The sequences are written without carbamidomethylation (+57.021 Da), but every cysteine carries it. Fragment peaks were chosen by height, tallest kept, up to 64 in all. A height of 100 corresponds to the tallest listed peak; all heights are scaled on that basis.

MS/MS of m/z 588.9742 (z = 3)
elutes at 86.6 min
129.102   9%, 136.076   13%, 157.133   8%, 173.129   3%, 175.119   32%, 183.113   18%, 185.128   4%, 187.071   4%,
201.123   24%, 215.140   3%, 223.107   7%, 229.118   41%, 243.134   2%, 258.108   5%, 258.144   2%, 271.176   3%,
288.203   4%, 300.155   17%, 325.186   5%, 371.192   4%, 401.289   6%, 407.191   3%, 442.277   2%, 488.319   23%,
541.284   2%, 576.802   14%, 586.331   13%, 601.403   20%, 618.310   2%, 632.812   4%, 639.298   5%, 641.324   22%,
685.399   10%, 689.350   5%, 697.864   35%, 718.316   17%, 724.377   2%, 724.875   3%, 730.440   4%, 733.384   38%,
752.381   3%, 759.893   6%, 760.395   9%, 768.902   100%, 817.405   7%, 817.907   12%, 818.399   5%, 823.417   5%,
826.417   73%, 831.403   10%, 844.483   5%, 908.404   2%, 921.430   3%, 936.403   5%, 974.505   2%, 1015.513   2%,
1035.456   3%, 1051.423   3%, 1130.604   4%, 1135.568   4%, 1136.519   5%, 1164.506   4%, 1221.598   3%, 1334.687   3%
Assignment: none found
Neutral mass: 1763.901 Da

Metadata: The sample was sourced from Streptococcus mutans serotype C. Digestion was done with trypsin. Measurements were performed with Q Exactive HF as the instrument.